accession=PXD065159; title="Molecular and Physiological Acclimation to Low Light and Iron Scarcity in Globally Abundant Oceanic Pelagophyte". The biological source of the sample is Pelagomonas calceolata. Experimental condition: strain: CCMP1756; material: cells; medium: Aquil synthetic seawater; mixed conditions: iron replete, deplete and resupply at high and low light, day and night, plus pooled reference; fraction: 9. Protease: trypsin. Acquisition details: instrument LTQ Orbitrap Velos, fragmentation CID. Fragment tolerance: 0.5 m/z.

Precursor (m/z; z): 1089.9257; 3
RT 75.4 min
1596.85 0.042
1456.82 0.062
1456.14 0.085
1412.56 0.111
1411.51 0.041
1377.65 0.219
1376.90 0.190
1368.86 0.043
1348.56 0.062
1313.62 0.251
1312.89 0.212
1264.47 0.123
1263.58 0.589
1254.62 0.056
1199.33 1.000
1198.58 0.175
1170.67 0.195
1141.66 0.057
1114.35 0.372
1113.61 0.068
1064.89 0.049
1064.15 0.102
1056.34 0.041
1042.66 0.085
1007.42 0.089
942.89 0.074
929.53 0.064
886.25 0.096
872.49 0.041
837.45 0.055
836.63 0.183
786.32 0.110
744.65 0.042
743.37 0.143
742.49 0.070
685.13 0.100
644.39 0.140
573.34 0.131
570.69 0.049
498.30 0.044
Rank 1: [Acetyl]-TTLSAGAVEGIVNEIVTSDGGDRPVLQVAK[TMT6plex]
Conf.: 99%
Could also be: none in contention
Modifications: acetylation on the N-terminus and a TMT 6/10/11-plex tag on K30
Chemical formula: C138[13C]4H240N37[15N]O49
Monoisotopic mass: 3266.7561 Da
Species: Pelagomonas calceolata
Stretches of unproven order: T1-L3, N13-E14, G20-D22, R23-V28, A29-K30
Fragment matches: y22(2+) = 1263.58; y23(2+) = 1312.89; y25(2+) = 1376.90; y14(2+) or y22-H2O(3+) = 836.63; y21(2+) = 1198.58; b8 = 743.37; b7 = 644.39; b6 = 573.34; y26(2+) = 1412.56; y13(2+) = 786.32; y18(2+) = 1064.15; y11(2+) = 685.13; y15(2+) = 886.25; y17(2+) or b21(2+) = 1007.42; y27(2+) = 1456.14; b11 = 1042.66; y16(2+) = 942.89; y12(2+) = 742.49; b10 = 929.53; y24(2+) = 1348.56; b12 = 1141.66; y8(2+) = 570.69; b5-H2O = 498.30; y11 = 1368.86; b16 = 1596.85; b28(2+) = 1411.51; b9 = 872.49